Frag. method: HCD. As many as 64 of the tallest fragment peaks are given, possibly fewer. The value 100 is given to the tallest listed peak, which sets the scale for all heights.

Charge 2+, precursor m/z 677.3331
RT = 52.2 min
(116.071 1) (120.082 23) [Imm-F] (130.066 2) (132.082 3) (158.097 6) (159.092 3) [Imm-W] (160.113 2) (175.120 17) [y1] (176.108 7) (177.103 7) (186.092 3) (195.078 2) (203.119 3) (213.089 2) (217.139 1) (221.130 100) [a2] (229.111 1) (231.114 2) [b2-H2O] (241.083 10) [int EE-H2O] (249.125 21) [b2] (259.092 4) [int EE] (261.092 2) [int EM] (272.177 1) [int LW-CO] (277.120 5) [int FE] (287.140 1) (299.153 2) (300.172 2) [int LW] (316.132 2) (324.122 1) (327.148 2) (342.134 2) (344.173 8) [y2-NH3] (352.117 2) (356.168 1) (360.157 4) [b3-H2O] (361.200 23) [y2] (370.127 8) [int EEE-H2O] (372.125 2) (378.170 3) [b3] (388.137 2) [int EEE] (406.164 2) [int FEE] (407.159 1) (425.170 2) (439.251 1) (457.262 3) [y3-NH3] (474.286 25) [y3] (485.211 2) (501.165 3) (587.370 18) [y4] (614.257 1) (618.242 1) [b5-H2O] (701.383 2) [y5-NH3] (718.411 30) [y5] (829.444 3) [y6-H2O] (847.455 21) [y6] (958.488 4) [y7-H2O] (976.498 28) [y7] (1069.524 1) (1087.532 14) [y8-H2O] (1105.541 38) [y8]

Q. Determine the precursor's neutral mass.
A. The neutral mass is 1352.652 Da, from (m/z − 1.00728) × 2.

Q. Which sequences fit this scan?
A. TFEEEMLLWR - 99%

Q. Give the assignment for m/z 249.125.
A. m/z 249.125 is assigned as b2, that is, the first 2 residues (TF), charge 1+.

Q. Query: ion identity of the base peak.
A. The peak at m/z 221.130 is the ion a2, which here means the first 2 residues (TF), charge 1+, minus CO.

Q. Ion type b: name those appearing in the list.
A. b2 and b3.

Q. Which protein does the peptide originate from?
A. 1-aminocyclopropane-1-carboxylate synthase-like protein 1 (ACCS, Q96QU6), residues 424 to 433.